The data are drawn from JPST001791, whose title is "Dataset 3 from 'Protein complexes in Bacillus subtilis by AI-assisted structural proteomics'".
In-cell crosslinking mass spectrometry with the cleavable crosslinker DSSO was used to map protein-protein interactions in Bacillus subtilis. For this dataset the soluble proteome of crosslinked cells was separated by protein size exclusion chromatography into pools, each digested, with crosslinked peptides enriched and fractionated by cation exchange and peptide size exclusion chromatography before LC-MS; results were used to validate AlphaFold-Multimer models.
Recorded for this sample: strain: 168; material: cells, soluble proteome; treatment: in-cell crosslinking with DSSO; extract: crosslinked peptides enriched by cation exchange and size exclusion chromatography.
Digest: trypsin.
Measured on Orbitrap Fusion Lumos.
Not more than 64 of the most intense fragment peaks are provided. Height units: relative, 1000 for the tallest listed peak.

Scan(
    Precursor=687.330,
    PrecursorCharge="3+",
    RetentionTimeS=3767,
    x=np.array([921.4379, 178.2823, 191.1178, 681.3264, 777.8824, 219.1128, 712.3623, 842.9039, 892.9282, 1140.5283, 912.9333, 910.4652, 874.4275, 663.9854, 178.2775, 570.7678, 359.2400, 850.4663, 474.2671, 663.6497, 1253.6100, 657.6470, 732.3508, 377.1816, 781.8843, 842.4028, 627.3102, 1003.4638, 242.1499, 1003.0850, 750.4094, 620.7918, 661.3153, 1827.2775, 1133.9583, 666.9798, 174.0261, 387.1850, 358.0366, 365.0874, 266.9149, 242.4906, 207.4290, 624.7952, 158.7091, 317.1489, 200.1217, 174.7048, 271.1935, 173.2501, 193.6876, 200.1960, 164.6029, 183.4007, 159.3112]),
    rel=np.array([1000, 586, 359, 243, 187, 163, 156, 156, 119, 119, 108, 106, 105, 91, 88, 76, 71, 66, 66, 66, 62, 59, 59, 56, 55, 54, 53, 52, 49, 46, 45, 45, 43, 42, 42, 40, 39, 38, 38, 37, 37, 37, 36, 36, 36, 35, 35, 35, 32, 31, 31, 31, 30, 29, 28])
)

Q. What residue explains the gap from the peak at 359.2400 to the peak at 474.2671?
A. The two peaks differ by 115.0271; this matches aspartate (D), residue mass 115.0269.

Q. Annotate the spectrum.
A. 191.1178 -> a2 | 219.1128 -> b2 | 359.2400 -> y3 | 377.1816 -> b4 | 474.2671 -> y4 | 570.7678 -> y10(2+) | 627.3102 -> y11(2+) | 663.6497 -> y18(3+) | 663.9854 -> y18(3+) isotope | 681.3264 -> parent-H2O(3+) | 712.3623 -> y13(2+) | 732.3508 -> y6 | 777.8824 -> y14(2+) | 842.4028 -> y15(2+) | 874.4275 -> y8 | 892.9282 -> y16(2+) | 912.9333 -> y17-NH3(2+) | 921.4379 -> y17(2+) | 1003.4638 -> y9 | 1140.5283 -> y10 | 1253.6100 -> y11

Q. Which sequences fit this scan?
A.
1. AFGTEMAVLHEAAEEDLAR | 99%